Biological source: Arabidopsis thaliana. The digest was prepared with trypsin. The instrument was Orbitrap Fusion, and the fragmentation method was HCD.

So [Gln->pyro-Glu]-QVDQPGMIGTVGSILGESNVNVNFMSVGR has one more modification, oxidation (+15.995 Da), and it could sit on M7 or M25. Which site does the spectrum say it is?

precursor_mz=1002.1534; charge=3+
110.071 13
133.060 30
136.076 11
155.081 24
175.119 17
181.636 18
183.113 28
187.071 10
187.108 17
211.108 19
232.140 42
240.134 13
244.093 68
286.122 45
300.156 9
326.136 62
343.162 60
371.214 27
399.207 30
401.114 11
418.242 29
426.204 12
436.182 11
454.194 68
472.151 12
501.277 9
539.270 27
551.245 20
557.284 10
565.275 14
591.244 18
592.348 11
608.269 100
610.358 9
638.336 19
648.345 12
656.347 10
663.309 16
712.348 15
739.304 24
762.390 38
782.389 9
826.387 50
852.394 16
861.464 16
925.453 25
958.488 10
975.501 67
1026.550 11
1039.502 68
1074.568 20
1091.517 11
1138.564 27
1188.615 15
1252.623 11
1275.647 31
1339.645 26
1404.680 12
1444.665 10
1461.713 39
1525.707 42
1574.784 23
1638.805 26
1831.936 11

The signal assigned to y7 at 826.387, y9 at 1039.502 and y14 at 1525.707 is compatible with M25 and not with M7. The modification is assigned to M25: [Gln->pyro-Glu]-QVDQPGMIGTVGSILGESNVNVNFM[Oxidation]SVGR.

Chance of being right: 99%
Assignments: y1 175.119, y2 232.140, y4 418.242, y5 565.275, y6 712.348, y7 826.387, y8 925.453, y9 1039.502, y10 1138.564, y11 1252.623, y12 1339.645, y14 1525.707, y15 1638.805, b2 211.108, b3 326.136, b4 454.194, b5 551.245, b6 608.269, b7 739.304, b8 852.394, y5-CH4SO 501.277, y6-CH4SO 648.345, y7-CH4SO 762.390, y8-CH4SO 861.464, y9-CH4SO 975.501, y10-CH4SO 1074.568, y11-CH4SO 1188.615, y12-CH4SO 1275.647, y13-CH4SO 1404.680, y14-CH4SO 1461.713, y15-CH4SO 1574.784, y18-CH4SO 1831.936, b4-H2O 436.182, b6-NH3 591.244, b11-H2O 1091.517, a2 183.113, int. PG 155.081, int. GE 187.071, int. SV 187.108, int. DQ 244.093, int. PGM 286.122, int. LGE 300.156, int. VDQ 343.162, int. PGMI 399.207